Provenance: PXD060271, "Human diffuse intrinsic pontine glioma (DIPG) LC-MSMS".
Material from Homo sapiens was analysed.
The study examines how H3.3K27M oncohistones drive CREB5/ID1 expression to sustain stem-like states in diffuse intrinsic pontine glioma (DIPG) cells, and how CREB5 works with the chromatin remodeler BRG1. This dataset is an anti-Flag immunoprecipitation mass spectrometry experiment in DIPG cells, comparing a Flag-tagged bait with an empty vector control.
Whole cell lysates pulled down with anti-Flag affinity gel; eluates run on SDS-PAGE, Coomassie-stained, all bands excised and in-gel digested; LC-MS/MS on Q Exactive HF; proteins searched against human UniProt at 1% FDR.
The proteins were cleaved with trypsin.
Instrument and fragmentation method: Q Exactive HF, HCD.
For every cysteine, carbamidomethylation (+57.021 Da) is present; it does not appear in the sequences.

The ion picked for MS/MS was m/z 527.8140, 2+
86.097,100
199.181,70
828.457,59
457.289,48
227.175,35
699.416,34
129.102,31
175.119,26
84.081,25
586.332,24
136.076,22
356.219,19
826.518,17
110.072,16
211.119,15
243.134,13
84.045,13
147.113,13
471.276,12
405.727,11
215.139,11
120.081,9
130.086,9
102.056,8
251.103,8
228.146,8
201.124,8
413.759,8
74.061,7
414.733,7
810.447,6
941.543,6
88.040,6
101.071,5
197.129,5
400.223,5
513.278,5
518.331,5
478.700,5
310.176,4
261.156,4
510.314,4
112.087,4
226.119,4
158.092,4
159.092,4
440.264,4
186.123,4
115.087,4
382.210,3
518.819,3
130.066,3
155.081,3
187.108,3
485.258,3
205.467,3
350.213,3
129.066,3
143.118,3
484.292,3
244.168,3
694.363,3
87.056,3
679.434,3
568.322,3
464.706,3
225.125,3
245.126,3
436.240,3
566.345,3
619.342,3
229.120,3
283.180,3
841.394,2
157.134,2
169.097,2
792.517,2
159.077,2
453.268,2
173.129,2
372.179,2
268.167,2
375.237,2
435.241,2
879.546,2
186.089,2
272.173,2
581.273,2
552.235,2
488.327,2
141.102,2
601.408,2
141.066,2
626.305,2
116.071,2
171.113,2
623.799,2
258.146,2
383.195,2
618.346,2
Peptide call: LLEIEPGKR
Match confidence: high, 90%
PTMs: none | Chemical formula: C47H83N13O14 | Error: -4.5 ppm | Share of listed intensity explained: 63% | Bond coverage: 6 of 8 | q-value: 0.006 | From protein: Ras-related protein Rab-39A (RAB39A, Q14964) | Residues: 53-61 | Neutral mass: 1053.613 Da | Stretches of unproven order: P6-K8
Marked peaks: 175.119 y(1), 457.289 y(4), 586.332 y(5), 699.416 y(6), 350.213 y(6)²⁺, 828.457 y(7), 414.733 y(7)²⁺, 941.543 y(8), 471.276 y(8)²⁺, 227.175 b(2), 356.219 b(3), 158.092 y(1)-NH3, 440.264 y(4)-NH3, 568.322 y(5)-H2O, 810.447 y(7)-H2O, 405.727 y(7)-H2O²⁺, 199.181 a(2), 155.081 internal-PG, 186.123 internal-GK, 215.139 internal-LE-CO, 225.125 internal-LE-H2O, 243.134 internal-LE, 372.179 internal-EIE, 485.258 internal-LEIE, 84.045 imm E-H2O, 84.081 imm K-NH3, 86.097 imm L/I, 102.056 imm E, 112.087 imm R-NH3